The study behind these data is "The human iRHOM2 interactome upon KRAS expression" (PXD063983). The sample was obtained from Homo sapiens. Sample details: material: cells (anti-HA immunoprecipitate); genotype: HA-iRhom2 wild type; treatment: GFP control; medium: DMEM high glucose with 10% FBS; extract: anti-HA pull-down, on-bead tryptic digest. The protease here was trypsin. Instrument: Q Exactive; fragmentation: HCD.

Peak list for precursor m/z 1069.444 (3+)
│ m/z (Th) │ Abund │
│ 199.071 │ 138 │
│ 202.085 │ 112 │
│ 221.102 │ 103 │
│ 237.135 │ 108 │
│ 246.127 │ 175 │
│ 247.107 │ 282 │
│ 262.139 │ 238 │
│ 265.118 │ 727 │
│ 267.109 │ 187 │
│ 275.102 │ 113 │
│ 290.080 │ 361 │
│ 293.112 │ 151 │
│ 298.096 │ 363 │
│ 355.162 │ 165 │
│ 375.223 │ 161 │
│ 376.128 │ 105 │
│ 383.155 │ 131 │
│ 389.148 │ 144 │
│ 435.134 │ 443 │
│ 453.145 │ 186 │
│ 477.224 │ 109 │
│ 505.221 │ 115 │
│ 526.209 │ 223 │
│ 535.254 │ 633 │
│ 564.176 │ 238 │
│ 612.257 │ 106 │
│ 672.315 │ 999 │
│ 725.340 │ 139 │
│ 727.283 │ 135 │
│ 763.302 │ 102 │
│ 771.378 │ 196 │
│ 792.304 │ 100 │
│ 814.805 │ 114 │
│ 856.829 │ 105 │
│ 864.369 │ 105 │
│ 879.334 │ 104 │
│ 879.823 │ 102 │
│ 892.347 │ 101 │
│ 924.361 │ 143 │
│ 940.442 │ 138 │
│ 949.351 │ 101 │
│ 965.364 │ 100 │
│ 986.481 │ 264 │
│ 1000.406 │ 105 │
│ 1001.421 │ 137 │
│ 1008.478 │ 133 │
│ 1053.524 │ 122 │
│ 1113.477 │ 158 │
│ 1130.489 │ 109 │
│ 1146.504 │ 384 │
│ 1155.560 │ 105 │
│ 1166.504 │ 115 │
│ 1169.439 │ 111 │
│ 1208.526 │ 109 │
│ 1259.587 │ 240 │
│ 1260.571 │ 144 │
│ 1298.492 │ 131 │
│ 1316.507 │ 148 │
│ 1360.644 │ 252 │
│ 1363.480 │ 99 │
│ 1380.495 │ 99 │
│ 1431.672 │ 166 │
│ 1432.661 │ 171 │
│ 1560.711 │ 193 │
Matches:
#1 EYC(+57.02)EFM(+15.99)HGYFHEEATLC(+57.02)SQVHC(+57.02)LDK, probability 99%
Matched intensity: 65%
Bond coverage: 14 of 24
From protein: Inactive rhomboid protein 2 (RHBDF2, Q6PJF5)
Protein positions: 614-638
Order taken from the database: E1-Y2, E4-F10, H11-E12, S18-Q19, D24-K25
Marked peaks:
mz,ion
237.14,internal VH
262.14,y2
265.12,a2
267.11,internal HE
275.10,b2-H2O
290.08,internal C(+57.02)E
293.11,b2
298.10,internal HC(+57.02)
375.22,y3
376.13,internal C(+57.02)SQ
389.15,internal C(+57.02)LD
435.13,b3-H2O
453.15,b3
505.22,internal HGYF
526.21,internal HC(+57.02)LD
535.25,y4
564.18,b4-H2O
672.32,y5
771.38,y6
814.81,b12-H2O(2+)
949.35,b7-CH4SO
965.36,b15-H2O(2+)
986.48,y8
1146.50,y9
1169.44,b9-CH4SO
1259.59,y10
1316.51,b10-CH4SO
1360.64,y11
1380.50,b10
1431.67,y12
1560.71,y13